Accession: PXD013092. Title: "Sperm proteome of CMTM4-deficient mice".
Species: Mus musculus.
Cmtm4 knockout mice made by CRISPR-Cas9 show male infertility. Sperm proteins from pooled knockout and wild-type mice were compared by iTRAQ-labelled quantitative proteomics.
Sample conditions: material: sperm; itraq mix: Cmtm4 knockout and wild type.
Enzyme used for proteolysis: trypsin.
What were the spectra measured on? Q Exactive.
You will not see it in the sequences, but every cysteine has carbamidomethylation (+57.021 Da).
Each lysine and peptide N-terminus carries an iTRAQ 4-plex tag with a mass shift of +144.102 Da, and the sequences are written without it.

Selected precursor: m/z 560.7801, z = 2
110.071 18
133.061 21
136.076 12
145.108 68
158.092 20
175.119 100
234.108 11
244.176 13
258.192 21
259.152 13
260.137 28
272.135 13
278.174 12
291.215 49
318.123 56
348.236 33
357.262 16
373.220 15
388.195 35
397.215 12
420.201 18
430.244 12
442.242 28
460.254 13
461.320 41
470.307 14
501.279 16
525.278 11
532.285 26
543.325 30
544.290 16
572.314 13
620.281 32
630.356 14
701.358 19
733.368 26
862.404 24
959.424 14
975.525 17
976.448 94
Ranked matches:
1. NEIAEMNR, confident
Explained intensity: 38%
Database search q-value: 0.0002
Organism: Mus musculus
Order not shown by the fragments: M6-N7
Matched peaks: 145.108 is tag ion | 158.092 is y1-NH3 | 175.119 is y1 | 259.152 is b1 | 272.135 is y2-NH3 | 388.195 is b2 | 420.201 is y3 | 501.279 is b3 | 572.314 is b4 | 620.281 is y5 | 701.358 is b5 | 733.368 is y6 | 862.404 is y7